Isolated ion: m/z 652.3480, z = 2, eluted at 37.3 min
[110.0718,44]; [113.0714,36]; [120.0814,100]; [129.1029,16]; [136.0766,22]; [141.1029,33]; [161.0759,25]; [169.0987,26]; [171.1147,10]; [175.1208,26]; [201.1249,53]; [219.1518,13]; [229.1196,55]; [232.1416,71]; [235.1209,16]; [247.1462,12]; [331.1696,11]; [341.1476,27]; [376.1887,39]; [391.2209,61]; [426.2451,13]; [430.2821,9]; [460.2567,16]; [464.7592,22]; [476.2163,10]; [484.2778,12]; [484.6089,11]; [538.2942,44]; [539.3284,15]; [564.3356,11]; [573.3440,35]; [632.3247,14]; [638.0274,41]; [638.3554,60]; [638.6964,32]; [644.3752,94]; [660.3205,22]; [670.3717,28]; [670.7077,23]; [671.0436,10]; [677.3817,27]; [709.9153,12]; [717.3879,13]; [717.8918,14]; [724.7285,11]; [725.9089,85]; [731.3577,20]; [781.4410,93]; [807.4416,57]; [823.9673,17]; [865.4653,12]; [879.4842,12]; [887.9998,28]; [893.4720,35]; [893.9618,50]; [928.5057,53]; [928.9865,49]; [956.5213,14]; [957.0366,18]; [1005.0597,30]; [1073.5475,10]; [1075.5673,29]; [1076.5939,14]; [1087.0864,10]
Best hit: DIFFHALLDGR, probability 0.99
Mods: none
Monoisotopic mass: 1302.6721 Da
Intensity explained: 46%
Backbone bonds with an ion: 8 of 10
Protein match: 2,3-bisphosphoglycerate-independent phosphoglycerate mutase (gpmI, A0A4P6HKY4)
Position in protein: 143-153
Precursor neutral mass: 1302.681 Da
Fragment ions:
[110.0718,44] = imm(H); [113.0714,36] = unassigned; [120.0814,100] = imm(F); [129.1029,16] = unassigned; [136.0766,22] = unassigned; [141.1029,33] = unassigned; [161.0759,25] = unassigned; [169.0987,26] = unassigned; [171.1147,10] = unassigned; [175.1208,26] = y1; [201.1249,53] = a2; [219.1518,13] = unassigned; [229.1196,55] = b2; [232.1416,71] = y2; [235.1209,16] = unassigned; [247.1462,12] = unassigned; [331.1696,11] = unassigned; [341.1476,27] = unassigned; [376.1887,39] = b3; [391.2209,61] = y7^2+; [426.2451,13] = unassigned; [430.2821,9] = unassigned; [460.2567,16] = y4; [464.7592,22] = y8^2+; [476.2163,10] = unassigned; [484.2778,12] = unassigned; [484.6089,11] = unassigned; [538.2942,44] = y9^2+; [539.3284,15] = unassigned; [564.3356,11] = unassigned; [573.3440,35] = y5; [632.3247,14] = a5; [638.0274,41] = unassigned; [638.3554,60] = unassigned; [638.6964,32] = unassigned; [644.3752,94] = y6; [660.3205,22] = b5; [670.3717,28] = unassigned; [670.7077,23] = unassigned; [671.0436,10] = unassigned; [677.3817,27] = unassigned; [709.9153,12] = unassigned; [717.3879,13] = unassigned; [717.8918,14] = unassigned; [724.7285,11] = unassigned; [725.9089,85] = unassigned; [731.3577,20] = b6; [781.4410,93] = y7; [807.4416,57] = unassigned; [823.9673,17] = unassigned; [865.4653,12] = unassigned; [879.4842,12] = unassigned; [887.9998,28] = unassigned; [893.4720,35] = unassigned; [893.9618,50] = unassigned; [928.5057,53] = y8; [928.9865,49] = unassigned; [956.5213,14] = unassigned; [957.0366,18] = unassigned; [1005.0597,30] = unassigned; [1073.5475,10] = unassigned; [1075.5673,29] = y9; [1076.5939,14] = unassigned; [1087.0864,10] = unassigned

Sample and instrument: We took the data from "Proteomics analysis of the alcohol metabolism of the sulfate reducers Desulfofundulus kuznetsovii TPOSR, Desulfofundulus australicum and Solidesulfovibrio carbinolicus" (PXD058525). Sample details: material: cells; genotype: wild type; treatment: electron donor: ethanol; dose: 20 mM; medium: sulfate basal medium with cobalt and vitamin B12; time: mid-exponential phase. The protein sample was treated with trypsin for digestion. Run on Orbitrap Exploris 480, fragmented with HCD.